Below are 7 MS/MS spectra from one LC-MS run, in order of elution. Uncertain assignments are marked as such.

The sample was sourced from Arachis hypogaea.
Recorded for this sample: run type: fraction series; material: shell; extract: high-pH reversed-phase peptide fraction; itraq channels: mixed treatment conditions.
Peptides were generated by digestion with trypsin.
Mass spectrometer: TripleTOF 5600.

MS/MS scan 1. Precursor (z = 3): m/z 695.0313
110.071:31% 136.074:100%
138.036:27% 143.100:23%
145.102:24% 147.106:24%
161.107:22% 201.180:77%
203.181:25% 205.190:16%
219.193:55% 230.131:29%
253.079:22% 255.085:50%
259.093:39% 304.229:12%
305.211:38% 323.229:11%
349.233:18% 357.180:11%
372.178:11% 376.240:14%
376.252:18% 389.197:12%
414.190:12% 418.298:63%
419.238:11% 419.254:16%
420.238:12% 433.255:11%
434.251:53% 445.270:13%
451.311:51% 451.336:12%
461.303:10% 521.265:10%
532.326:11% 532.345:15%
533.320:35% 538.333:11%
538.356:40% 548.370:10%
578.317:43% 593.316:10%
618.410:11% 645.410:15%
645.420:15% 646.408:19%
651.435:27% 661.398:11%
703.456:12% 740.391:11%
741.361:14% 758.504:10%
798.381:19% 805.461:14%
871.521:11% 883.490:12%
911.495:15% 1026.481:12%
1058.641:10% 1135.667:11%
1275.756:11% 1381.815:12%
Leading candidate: (+304.21)-ASN(+0.98)YGLDQNYLSK(+304.21) with an M+1 precursor (fair, 75%) or (+304.21)-ASN(+0.98)YGLDQN(+0.98)YLSK(+304.21) (speculative, 10%)
Assignments (top candidate):
110.071:31%[?] 136.074:100%[Y immonium]
138.036:27%[?] 143.100:23%[?]
145.102:24%[?] 147.106:24%[?]
161.107:22%[?] 201.180:77%[?]
203.181:25%[?] 205.190:16%[?]
219.193:55%[?] 230.131:29%[?]
253.079:22%[?] 255.085:50%[?]
259.093:39%[?] 304.229:12%[?]
305.211:38%[whole tag] 323.229:11%[?]
349.233:18%[?] 357.180:11%[int(LDQ)]
372.178:11%[?] 376.240:14%[?]
376.252:18%[b1] 389.197:12%[?]
414.190:12%[?] 418.298:63%[?]
419.238:11%[?] 419.254:16%[?]
420.238:12%[?] 433.255:11%[?]
434.251:53%[?] 445.270:13%[b2-H2O]
451.311:51%[y1] 451.336:12%[?]
461.303:10%[?] 521.265:10%[?]
532.326:11%[?] 532.345:15%[?]
533.320:35%[?] 538.333:11%[?]
538.356:40%[y2] 548.370:10%[?]
578.317:43%[b3] 593.316:10%[?]
618.410:11%[?] 645.410:15%[?]
645.420:15%[?] 646.408:19%[?]
651.435:27%[y3] 661.398:11%[?]
703.456:12%[?] 740.391:11%[?]
741.361:14%[b4] 758.504:10%[?]
798.381:19%[b5] 805.461:14%[?]
871.521:11%[?] 883.490:12%[a6]
911.495:15%[b6] 1026.481:12%[?]
1058.641:10%[?] 1135.667:11%[?]
1275.756:11%[?] 1381.815:12%[?]

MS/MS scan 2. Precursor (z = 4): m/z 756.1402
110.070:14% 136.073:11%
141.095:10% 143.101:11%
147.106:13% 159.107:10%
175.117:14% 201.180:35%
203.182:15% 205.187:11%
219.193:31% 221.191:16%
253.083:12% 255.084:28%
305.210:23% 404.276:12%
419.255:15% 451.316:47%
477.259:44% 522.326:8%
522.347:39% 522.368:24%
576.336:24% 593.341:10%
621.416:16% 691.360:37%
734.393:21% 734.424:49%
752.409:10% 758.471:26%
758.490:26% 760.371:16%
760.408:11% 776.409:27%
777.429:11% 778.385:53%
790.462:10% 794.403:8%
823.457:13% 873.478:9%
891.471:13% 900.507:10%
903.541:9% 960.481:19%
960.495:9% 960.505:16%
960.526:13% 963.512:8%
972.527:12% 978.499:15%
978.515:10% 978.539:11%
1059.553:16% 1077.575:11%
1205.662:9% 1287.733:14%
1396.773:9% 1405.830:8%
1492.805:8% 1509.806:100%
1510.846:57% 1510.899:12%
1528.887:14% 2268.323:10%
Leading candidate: (+304.21)-GDVN(+0.98)SISVGSGTNIQDNSLVHVAK(+304.21) with an M+1 precursor (fair, 80%)
Assignments:
110.070:14%[H immonium] 136.073:11%[?]
141.095:10%[?] 143.101:11%[?]
147.106:13%[?] 159.107:10%[?]
175.117:14%[?] 201.180:35%[?]
203.182:15%[?] 205.187:11%[?]
219.193:31%[?] 221.191:16%[?]
253.083:12%[?] 255.084:28%[?]
305.210:23%[whole tag] 404.276:12%[?]
419.255:15%[?] 451.316:47%[y1]
477.259:44%[b2] 522.326:8%[?]
522.347:39%[y2] 522.368:24%[?]
576.336:24%[b3] 593.341:10%[?]
621.416:16%[y3] 691.360:37%[b4]
734.393:21%[?] 734.424:49%[?]
752.409:10%[?] 758.471:26%[?]
758.490:26%[y4] 760.371:16%[b5-H2O]
760.408:11%[?] 776.409:27%[?]
777.429:11%[y20+++] 778.385:53%[b5]
790.462:10%[?] 794.403:8%[?]
823.457:13%[?] 873.478:9%[b6-H2O]
891.471:13%[b6] 900.507:10%[y14++]
903.541:9%[?] 960.481:19%[?]
960.495:9%[b7-H2O] 960.505:16%[?]
960.526:13%[?] 963.512:8%[y16-H2O++]
972.527:12%[y16++] 978.499:15%[b7]
978.515:10%[?] 978.539:11%[?]
1059.553:16%[b8-H2O] 1077.575:11%[b8]
1205.662:9%[?] 1287.733:14%[?]
1396.773:9%[y10-H2O] 1405.830:8%[?]
1492.805:8%[?] 1509.806:100%[?]
1510.846:57%[y11-NH3] 1510.899:12%[?]
1528.887:14%[?] 2268.323:10%[?]

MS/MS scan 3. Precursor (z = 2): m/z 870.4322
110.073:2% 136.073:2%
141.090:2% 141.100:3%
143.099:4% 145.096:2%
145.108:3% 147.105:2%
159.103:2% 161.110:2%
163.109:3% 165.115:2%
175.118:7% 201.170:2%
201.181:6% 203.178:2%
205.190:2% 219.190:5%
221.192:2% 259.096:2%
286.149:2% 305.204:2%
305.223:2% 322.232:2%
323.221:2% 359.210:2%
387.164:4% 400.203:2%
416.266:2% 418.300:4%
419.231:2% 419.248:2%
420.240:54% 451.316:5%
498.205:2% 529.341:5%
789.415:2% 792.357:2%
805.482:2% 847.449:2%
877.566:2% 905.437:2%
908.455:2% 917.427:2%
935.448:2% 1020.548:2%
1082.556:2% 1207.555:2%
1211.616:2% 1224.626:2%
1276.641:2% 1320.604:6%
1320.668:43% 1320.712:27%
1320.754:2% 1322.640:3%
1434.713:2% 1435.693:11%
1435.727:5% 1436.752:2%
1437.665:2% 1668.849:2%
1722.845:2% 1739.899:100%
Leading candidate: (+304.21)-DPD(-18.01)GYTFELIQR (speculative, 25%) or (+304.21)-DPDGYT(-18.01)FELIQR (speculative, 10%)
Localization is not certain.
Assignments (top candidate):
110.073:2%[?] 136.073:2%[Y immonium]
141.090:2%[?] 141.100:3%[?]
143.099:4%[?] 145.096:2%[?]
145.108:3%[?] 147.105:2%[?]
159.103:2%[?] 161.110:2%[?]
163.109:3%[?] 165.115:2%[?]
175.118:7%[y1] 201.170:2%[?]
201.181:6%[?] 203.178:2%[?]
205.190:2%[?] 219.190:5%[?]
221.192:2%[?] 259.096:2%[?]
286.149:2%[y2-NH3] 305.204:2%[?]
305.223:2%[?] 322.232:2%[?]
323.221:2%[?] 359.210:2%[?]
387.164:4%[?] 400.203:2%[?]
416.266:2%[y3] 418.300:4%[?]
419.231:2%[?] 419.248:2%[?]
420.240:54%[b1] 451.316:5%[?]
498.205:2%[?] 529.341:5%[y4]
789.415:2%[?] 792.357:2%[?]
805.482:2%[?] 847.449:2%[?]
877.566:2%[?] 905.437:2%[?]
908.455:2%[?] 917.427:2%[b6-H2O]
935.448:2%[b6] 1020.548:2%[?]
1082.556:2%[?] 1207.555:2%[?]
1211.616:2%[?] 1224.626:2%[?]
1276.641:2%[?] 1320.604:6%[?]
1320.668:43%[y11] 1320.712:27%[?]
1320.754:2%[?] 1322.640:3%[?]
1434.713:2%[?] 1435.693:11%[?]
1435.727:5%[?] 1436.752:2%[?]
1437.665:2%[?] 1668.849:2%[?]
1722.845:2%[?] 1739.899:100%[prec]

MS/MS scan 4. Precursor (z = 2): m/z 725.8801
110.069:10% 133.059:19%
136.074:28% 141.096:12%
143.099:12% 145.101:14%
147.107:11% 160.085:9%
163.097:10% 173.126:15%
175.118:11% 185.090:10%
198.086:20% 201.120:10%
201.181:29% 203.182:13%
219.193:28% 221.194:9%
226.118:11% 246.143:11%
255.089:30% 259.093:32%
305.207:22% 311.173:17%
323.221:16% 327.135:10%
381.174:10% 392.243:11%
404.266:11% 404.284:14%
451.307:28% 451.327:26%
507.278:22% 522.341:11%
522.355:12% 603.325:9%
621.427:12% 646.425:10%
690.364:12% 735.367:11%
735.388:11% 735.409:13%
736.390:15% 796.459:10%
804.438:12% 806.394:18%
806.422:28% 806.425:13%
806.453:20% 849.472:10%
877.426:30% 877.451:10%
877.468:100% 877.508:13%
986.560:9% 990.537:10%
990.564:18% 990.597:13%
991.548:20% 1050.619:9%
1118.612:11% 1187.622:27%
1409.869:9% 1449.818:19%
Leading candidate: (+304.21)-SDIDAALQSLN (good, 90%)
PTMs: an iTRAQ 8-plex tag on the N-terminus | Mass error: -11.1 ppm | Share of listed intensity explained: 15%
Assignments:
110.069:10%[?] 133.059:19%[y1]
136.074:28%[?] 141.096:12%[?]
143.099:12%[?] 145.101:14%[?]
147.107:11%[?] 160.085:9%[?]
163.097:10%[?] 173.126:15%[?]
175.118:11%[?] 185.090:10%[?]
198.086:20%[?] 201.120:10%[?]
201.181:29%[?] 203.182:13%[?]
219.193:28%[?] 221.194:9%[?]
226.118:11%[?] 246.143:11%[y2]
255.089:30%[?] 259.093:32%[?]
305.207:22%[?] 311.173:17%[?]
323.221:16%[?] 327.135:10%[?]
381.174:10%[?] 392.243:11%[b1]
404.266:11%[?] 404.284:14%[?]
451.307:28%[?] 451.327:26%[?]
507.278:22%[b2] 522.341:11%[?]
522.355:12%[?] 603.325:9%[?]
621.427:12%[?] 646.425:10%[?]
690.364:12%[?] 735.367:11%[?]
735.388:11%[b4] 735.409:13%[?]
736.390:15%[?] 796.459:10%[?]
804.438:12%[?] 806.394:18%[?]
806.422:28%[b5] 806.425:13%[?]
806.453:20%[?] 849.472:10%[?]
877.426:30%[?] 877.451:10%[b6]
877.468:100%[?] 877.508:13%[?]
986.560:9%[?] 990.537:10%[b7]
990.564:18%[?] 990.597:13%[?]
991.548:20%[?] 1050.619:9%[?]
1118.612:11%[b8] 1187.622:27%[b9-H2O]
1409.869:9%[?] 1449.818:19%[?]

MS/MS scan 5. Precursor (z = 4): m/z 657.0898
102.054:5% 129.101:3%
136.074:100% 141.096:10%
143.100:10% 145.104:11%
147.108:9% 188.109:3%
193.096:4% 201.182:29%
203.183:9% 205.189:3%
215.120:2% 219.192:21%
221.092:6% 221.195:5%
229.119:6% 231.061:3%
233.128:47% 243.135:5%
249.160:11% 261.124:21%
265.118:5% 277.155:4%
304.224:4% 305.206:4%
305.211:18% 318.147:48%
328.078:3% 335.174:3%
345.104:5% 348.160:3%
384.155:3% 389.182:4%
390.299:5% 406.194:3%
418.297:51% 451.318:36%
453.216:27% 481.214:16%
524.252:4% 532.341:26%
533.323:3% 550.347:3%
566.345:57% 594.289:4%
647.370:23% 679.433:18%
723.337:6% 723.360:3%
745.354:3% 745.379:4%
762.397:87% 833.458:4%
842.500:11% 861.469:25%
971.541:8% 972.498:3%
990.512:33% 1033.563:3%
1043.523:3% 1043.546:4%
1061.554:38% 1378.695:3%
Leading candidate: (+304.21)-INN(+0.98)DVEAPYGYIEYLDK(+304.21) (good, 85%) or (+304.21)-IN(+0.98)NDVEAPYGYIEYLDK(+304.21) (speculative, 15%)
Localization is not certain.
PTMs: an iTRAQ 8-plex tag on the N-terminus, deamidation on N3 and an iTRAQ 8-plex tag on K17 | Mass error: -6.5 ppm | Share of listed intensity explained: 77%
Assignments (top candidate):
102.054:5%[E immonium] 129.101:3%[?]
136.074:100%[Y immonium] 141.096:10%[?]
143.100:10%[?] 145.104:11%[?]
147.108:9%[?] 188.109:3%[?]
193.096:4%[?] 201.182:29%[?]
203.183:9%[?] 205.189:3%[?]
215.120:2%[?] 219.192:21%[?]
221.092:6%[int(YG)] 221.195:5%[?]
229.119:6%[int(VE)] 231.061:3%[int(N(+0.98)D)]
233.128:47%[int(PY-CO)] 243.135:5%[int(IE)]
249.160:11%[int(YI-CO)] 261.124:21%[int(PY)]
265.118:5%[?] 277.155:4%[int(YI)]
304.224:4%[?] 305.206:4%[?]
305.211:18%[?] 318.147:48%[int(PYG)]
328.078:3%[?] 335.174:3%[?]
345.104:5%[int(NN(+0.98)D)] 348.160:3%[?]
384.155:3%[int(YGY)] 389.182:4%[int(APYG)]
390.299:5%[a1] 406.194:3%[?]
418.297:51%[b1] 451.318:36%[y1]
453.216:27%[?] 481.214:16%[int(PYGY)]
524.252:4%[?] 532.341:26%[b2]
533.323:3%[?] 550.347:3%[?]
566.345:57%[y2] 594.289:4%[?]
647.370:23%[b3] 679.433:18%[y3]
723.337:6%[int(PYGYIE)] 723.360:3%[?]
745.354:3%[?] 745.379:4%[b4-NH3]
762.397:87%[b4] 833.458:4%[?]
842.500:11%[y4] 861.469:25%[b5]
971.541:8%[y5] 972.498:3%[b6-H2O]
990.512:33%[b6] 1033.563:3%[?]
1043.523:3%[b7-H2O] 1043.546:4%[?]
1061.554:38%[b7] 1378.695:3%[b10]

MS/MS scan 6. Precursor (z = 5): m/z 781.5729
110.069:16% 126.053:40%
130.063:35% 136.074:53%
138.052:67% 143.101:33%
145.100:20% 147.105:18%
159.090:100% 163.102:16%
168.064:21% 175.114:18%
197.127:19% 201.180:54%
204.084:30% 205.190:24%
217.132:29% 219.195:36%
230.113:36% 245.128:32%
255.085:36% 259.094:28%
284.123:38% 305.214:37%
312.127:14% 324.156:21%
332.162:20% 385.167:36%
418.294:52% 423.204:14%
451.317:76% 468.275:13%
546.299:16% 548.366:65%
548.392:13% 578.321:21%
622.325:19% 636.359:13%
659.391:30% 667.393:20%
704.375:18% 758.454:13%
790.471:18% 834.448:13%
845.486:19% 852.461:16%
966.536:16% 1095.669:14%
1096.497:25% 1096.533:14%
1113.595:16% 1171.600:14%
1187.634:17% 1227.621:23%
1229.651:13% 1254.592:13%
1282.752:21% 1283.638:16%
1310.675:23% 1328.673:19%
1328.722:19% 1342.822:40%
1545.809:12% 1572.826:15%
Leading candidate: (+304.21)-YRPSSAFNTPFWTTN(+0.98)SGNPVWNNNSVLTVGNR with an M+1 precursor (speculative, 25%) or (+304.21)-YRPSSAFNTPFWTTNSGN(+0.98)PVWNNNSVLTVGNR with an M+1 precursor (speculative, 20%) or (+304.21)-YRPSSAFNTPFWTTN(+0.98)SGN(+0.98)PVWNNNSVLTVGNR (speculative, 15%)
The extra dalton could be deamidation or an isotope peak.
Assignments (top candidate):
110.069:16%[?] 126.053:40%[?]
130.063:35%[?] 136.074:53%[Y immonium]
138.052:67%[?] 143.101:33%[?]
145.100:20%[?] 147.105:18%[?]
159.090:100%[W immonium] 163.102:16%[?]
168.064:21%[?] 175.114:18%[?]
197.127:19%[?] 201.180:54%[?]
204.084:30%[?] 205.190:24%[?]
217.132:29%[?] 219.195:36%[?]
230.113:36%[?] 245.128:32%[?]
255.085:36%[?] 259.094:28%[?]
284.123:38%[?] 305.214:37%[whole tag]
312.127:14%[?] 324.156:21%[?]
332.162:20%[?] 385.167:36%[?]
418.294:52%[?] 423.204:14%[?]
451.317:76%[?] 468.275:13%[b1]
546.299:16%[y5] 548.366:65%[?]
548.392:13%[?] 578.321:21%[?]
622.325:19%[?] 636.359:13%[?]
659.391:30%[y6] 667.393:20%[?]
704.375:18%[b10-H2O++] 758.454:13%[y7]
790.471:18%[?] 834.448:13%[?]
845.486:19%[y8] 852.461:16%[?]
966.536:16%[b6] 1095.669:14%[?]
1096.497:25%[?] 1096.533:14%[?]
1113.595:16%[b7] 1171.600:14%[?]
1187.634:17%[y11] 1227.621:23%[b8]
1229.651:13%[?] 1254.592:13%[?]
1282.752:21%[?] 1283.638:16%[?]
1310.675:23%[b9-H2O] 1328.673:19%[b9]
1328.722:19%[?] 1342.822:40%[?]
1545.809:12%[?] 1572.826:15%[b11]

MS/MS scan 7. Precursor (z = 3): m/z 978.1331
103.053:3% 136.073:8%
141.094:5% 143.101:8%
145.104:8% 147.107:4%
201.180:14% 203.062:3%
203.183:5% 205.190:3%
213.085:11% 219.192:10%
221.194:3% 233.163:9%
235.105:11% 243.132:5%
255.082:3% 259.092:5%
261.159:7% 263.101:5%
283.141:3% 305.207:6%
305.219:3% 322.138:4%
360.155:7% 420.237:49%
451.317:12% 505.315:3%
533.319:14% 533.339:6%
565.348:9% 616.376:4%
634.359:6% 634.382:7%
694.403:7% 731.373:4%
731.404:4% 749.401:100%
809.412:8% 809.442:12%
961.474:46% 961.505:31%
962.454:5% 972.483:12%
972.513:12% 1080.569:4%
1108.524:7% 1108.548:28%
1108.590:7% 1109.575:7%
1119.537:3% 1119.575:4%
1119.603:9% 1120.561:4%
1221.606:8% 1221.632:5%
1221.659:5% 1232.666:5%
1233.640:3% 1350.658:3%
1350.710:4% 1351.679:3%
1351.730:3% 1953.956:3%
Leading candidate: (+304.21)-DITDPDFLESN(+0.98)FLFYDENK(+304.21) with an M+1 precursor (good, 90%)
PTMs: an iTRAQ 8-plex tag on the N-terminus, deamidation on N11 and an iTRAQ 8-plex tag on K19 | Share of listed intensity explained: 58%
Assignments:
103.053:3%[?] 136.073:8%[Y immonium]
141.094:5%[?] 143.101:8%[?]
145.104:8%[?] 147.107:4%[?]
201.180:14%[?] 203.062:3%[?]
203.183:5%[?] 205.190:3%[?]
213.085:11%[int(DP)] 219.192:10%[?]
221.194:3%[?] 233.163:9%[int(FL-CO)]
235.105:11%[?] 243.132:5%[int(LE)]
255.082:3%[?] 259.092:5%[?]
261.159:7%[int(FL)] 263.101:5%[int(DF)]
283.141:3%[?] 305.207:6%[?]
305.219:3%[?] 322.138:4%[?]
360.155:7%[int(PDF)] 420.237:49%[b1]
451.317:12%[y1] 505.315:3%[?]
533.319:14%[b2] 533.339:6%[?]
565.348:9%[?] 616.376:4%[?]
634.359:6%[?] 634.382:7%[b3]
694.403:7%[y3] 731.373:4%[?]
731.404:4%[?] 749.401:100%[b4]
809.412:8%[?] 809.442:12%[y4]
961.474:46%[b6] 961.505:31%[?]
962.454:5%[?] 972.483:12%[y5]
972.513:12%[?] 1080.569:4%[?]
1108.524:7%[?] 1108.548:28%[b7]
1108.590:7%[?] 1109.575:7%[?]
1119.537:3%[?] 1119.575:4%[y6]
1119.603:9%[?] 1120.561:4%[?]
1221.606:8%[?] 1221.632:5%[b8]
1221.659:5%[?] 1232.666:5%[y7]
1233.640:3%[?] 1350.658:3%[b9]
1350.710:4%[?] 1351.679:3%[?]
1351.730:3%[?] 1953.956:3%[y13-NH3]